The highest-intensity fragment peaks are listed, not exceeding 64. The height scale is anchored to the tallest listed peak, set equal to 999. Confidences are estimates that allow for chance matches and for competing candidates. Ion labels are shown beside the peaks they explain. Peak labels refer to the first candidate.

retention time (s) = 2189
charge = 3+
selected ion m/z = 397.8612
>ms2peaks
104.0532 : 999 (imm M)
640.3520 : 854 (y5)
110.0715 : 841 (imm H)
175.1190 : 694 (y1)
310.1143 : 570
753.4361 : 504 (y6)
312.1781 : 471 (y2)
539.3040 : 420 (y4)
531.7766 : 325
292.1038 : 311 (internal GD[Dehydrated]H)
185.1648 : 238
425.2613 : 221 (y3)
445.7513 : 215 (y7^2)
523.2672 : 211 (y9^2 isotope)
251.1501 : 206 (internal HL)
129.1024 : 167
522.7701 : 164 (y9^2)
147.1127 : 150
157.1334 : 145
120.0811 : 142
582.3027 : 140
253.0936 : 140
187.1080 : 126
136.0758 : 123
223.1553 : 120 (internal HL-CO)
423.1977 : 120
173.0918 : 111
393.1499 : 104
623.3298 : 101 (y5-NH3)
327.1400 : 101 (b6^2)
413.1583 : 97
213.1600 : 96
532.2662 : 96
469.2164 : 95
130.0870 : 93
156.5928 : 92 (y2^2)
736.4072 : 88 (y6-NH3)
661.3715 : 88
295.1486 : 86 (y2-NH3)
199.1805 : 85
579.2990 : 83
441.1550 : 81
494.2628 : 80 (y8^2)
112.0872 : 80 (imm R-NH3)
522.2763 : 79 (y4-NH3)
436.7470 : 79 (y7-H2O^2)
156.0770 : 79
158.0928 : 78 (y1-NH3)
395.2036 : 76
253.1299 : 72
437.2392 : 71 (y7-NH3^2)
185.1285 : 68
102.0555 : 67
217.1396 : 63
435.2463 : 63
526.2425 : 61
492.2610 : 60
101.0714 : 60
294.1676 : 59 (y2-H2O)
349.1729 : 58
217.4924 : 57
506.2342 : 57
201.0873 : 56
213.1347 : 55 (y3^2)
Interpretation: M[Oxidation]GD[Dehydrated]HLTNLHR (good)
Modifications: oxidation on M1 and dehydration on D3 | Elemental formula: C49H78N18O15S | Theoretical neutral mass: 1190.5615 Da | Mass error: +0.2 ppm | Bonds covered: 9 of 9 | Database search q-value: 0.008 | Observed mass: 1190.562 Da

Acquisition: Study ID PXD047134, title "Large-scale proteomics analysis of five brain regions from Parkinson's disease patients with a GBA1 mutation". The sample was taken from Homo sapiens. Sample details: material: brain tissue; clinical group: idiopathic Parkinson's disease. For digestion, trypsin was used. Spectra were acquired by HCD fragmentation; the instrument was Q Exactive HF.